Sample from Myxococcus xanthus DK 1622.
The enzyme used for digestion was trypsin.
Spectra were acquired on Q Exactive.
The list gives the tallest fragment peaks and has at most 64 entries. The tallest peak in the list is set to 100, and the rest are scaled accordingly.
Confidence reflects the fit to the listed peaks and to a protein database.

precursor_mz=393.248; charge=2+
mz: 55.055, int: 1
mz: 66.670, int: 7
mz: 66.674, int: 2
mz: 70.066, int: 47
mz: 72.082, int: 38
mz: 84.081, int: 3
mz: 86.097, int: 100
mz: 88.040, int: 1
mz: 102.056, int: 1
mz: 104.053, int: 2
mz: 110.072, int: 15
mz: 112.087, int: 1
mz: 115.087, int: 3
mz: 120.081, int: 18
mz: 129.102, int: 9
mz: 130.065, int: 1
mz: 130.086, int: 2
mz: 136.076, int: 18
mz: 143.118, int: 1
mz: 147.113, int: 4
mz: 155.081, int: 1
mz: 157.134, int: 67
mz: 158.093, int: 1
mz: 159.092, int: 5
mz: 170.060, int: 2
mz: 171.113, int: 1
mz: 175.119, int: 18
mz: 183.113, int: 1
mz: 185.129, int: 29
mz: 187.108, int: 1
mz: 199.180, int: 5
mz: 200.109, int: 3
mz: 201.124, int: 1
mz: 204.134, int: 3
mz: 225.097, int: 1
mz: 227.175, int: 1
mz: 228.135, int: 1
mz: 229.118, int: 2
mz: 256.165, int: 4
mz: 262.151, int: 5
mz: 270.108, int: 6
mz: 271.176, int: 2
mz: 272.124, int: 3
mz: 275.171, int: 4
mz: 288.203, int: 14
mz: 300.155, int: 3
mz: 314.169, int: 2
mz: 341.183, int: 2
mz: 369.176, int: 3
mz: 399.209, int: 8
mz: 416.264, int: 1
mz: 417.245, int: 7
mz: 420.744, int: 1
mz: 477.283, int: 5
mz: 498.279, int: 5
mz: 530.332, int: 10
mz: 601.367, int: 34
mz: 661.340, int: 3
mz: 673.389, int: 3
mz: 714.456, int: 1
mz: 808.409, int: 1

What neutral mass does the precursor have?
First m/z − 1.00728, then × 2: 784.481 Da.

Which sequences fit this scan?
ALALELR
Est. probability: 99%
Close rivals: none in contention

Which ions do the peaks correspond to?
86.097: imm L/I, 157.134: a2, 601.367: y5, 185.129: b2, 175.119: y1, 288.203: y2, 530.332: y4, 417.245: y3, 256.165: b3, 314.169: int. ALE, 271.176: y2-NH3, 158.093: y1-NH3, 112.087: imm R-NH3, 102.056: imm E, 714.456: y6

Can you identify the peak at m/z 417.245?
The signal at m/z 417.245 corresponds to y3, namely the last 3 residues (ELR), charge 1+.